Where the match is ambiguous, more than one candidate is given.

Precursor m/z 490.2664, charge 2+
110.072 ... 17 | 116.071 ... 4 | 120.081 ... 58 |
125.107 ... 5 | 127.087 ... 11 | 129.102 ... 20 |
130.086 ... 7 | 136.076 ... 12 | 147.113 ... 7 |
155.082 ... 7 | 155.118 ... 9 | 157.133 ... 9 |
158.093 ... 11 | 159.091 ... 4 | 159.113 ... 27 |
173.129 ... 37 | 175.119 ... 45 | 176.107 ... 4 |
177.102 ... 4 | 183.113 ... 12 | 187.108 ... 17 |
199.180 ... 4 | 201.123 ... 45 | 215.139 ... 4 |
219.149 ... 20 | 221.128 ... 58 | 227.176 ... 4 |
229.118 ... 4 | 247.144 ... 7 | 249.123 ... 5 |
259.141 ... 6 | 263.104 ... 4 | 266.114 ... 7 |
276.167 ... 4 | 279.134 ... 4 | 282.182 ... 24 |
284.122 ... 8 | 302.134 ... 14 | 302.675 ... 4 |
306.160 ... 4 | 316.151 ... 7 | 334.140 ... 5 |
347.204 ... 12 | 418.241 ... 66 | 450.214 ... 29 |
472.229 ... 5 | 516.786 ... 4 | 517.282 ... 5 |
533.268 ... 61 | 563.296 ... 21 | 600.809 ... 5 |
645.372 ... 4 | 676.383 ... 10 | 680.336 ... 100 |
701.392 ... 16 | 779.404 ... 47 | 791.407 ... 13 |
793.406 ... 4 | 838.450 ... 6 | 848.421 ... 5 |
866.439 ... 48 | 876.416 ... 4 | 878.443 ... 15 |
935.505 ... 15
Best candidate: LSVFDAATR (confidence 99%)
Modified residues: none
Monoisotopic mass: 978.5134 Da
Bond coverage: 8 of 8
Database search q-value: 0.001
Protein's organism: Brachypodium distachyon
Measured neutral mass: 978.518 Da
Residues the ladder does not order: none
Peaks accounted for: 120.081 immonium F, 158.093 y1-NH3, 173.129 a2, 175.119 y1, 183.113 b2-H2O, 201.123 b2, 219.149 internal VF-CO, 247.144 internal VF, 259.141 y2-NH3, 263.104 internal FD, 276.167 y2, 282.182 b3-H2O, 334.140 internal FDA, 347.204 y3, 418.241 y4, 533.268 y5, 680.336 y6, 779.404 y7, 848.421 y8-H2O, 866.439 y8
Looks chimeric with: VSDLLGSMR/2 at m/z 489.26, with 187.108 b2, 302.134 b3, 306.160 y2, 450.214 y4, 563.296 y5, 676.383 y6, 791.407 y7, 878.443 y8

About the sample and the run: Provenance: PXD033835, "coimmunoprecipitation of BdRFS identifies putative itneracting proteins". The specimen is from Brachypodium distachyon. The sample: material: leaf; health: healthy; extract: co-immunoprecipitation eluate, in-gel trypsin digest. Enzyme used for proteolysis: trypsin. Note that the data were acquired on Q Exactive HF with HCD fragmentation.